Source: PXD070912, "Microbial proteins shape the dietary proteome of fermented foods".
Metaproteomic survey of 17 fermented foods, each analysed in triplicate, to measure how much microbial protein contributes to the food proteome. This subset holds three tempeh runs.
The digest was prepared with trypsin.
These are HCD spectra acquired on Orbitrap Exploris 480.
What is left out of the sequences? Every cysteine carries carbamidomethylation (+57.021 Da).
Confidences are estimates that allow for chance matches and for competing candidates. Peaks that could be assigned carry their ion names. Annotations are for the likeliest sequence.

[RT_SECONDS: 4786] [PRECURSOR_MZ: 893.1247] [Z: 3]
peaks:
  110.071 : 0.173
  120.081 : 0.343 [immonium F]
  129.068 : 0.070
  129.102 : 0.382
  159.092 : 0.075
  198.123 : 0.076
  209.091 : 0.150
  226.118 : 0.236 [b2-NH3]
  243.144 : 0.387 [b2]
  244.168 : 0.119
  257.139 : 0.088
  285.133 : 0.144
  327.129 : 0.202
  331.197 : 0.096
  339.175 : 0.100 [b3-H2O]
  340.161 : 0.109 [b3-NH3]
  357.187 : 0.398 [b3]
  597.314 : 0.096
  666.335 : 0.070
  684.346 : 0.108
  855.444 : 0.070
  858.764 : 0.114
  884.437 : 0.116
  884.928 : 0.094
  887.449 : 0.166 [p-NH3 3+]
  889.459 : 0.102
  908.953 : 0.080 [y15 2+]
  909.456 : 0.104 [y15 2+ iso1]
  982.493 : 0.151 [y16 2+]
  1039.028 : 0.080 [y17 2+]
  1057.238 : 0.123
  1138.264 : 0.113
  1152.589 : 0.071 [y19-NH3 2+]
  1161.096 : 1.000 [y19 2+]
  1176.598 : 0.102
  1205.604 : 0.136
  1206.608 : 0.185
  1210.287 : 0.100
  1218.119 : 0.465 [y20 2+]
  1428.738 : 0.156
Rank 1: NKNPFLFGSNRFETLFKNQYGR
Reliability: 0.60
Other contenders: none of these, probability 0.40